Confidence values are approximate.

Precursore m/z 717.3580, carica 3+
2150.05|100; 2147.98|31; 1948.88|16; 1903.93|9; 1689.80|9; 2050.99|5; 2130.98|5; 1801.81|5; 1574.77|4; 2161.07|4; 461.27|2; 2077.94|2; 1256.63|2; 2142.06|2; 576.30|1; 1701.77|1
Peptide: VFK[hydroxyisobutyryl]DGFNPAHVEAGLYGSR
Estimated probability: 40%
Next best: something else 60%
Neutral mass: 2149.052 Da
Identified fragments: b3 (461.27) | y12 (1256.63) | y15 (1574.77) | y16 (1689.80) | y17 (1903.93) | y18 (2050.99) | prec (2150.05)

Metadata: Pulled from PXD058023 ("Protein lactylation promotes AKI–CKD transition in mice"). The sample was obtained from Mus musculus. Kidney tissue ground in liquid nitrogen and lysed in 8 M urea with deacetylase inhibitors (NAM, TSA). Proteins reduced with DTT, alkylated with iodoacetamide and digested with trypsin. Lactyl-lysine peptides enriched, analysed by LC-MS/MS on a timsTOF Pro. Experimental condition: material: kidney. Protease for the digest: trypsin. MS instrument: timsTOF Pro. The peak lists were processed by MaxQuant, which moves fragments of known charge to their 1+ m/z.